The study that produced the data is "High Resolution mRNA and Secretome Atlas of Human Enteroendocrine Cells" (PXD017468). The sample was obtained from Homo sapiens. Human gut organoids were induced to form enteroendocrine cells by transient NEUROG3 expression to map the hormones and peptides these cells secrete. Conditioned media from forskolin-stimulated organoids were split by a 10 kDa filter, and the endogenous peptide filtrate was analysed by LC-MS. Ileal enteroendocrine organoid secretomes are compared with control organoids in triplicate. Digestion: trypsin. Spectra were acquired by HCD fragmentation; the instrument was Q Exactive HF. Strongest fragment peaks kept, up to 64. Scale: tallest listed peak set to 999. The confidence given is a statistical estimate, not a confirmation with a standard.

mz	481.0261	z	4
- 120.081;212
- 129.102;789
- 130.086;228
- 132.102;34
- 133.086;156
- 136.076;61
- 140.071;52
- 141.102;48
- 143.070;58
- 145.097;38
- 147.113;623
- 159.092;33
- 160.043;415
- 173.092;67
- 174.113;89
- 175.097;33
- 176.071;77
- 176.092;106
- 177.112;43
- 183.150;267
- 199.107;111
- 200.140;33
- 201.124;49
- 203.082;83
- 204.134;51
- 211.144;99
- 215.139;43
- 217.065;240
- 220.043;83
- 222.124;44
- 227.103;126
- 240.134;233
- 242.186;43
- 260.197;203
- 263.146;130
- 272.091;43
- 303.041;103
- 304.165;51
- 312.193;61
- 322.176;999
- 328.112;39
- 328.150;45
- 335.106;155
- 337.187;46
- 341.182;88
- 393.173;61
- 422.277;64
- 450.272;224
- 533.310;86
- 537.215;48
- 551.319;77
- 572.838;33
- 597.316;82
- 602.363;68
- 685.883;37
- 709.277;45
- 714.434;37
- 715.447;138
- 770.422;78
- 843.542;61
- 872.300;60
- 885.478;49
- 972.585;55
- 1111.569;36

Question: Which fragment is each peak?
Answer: 147.113: y1, 260.197: y2, 602.363: y5, 715.447: y6, 843.542: y7, 422.277: y7²⁺, 972.585: y8, 572.838: y10²⁺, 685.883: y12²⁺, 240.134: b2, 337.187: b3, 450.272: b4, 551.319: b5, 129.102: y1-H2O, 130.086: y1-NH3, 242.186: y2-H2O, 222.124: b2-H2O, 533.310: b5-H2O, 312.193: int. PIT, 328.150: int. TPE

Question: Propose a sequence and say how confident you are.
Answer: (pyro)-QKPITPETAEKLARDLK
Reliability: almost certain
Other candidates: -

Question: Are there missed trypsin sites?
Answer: Uncut after K11 and R14; total 2.

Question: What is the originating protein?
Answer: Cell division control protein 42 homolog (CDC42, P60953), residues 134 to 150.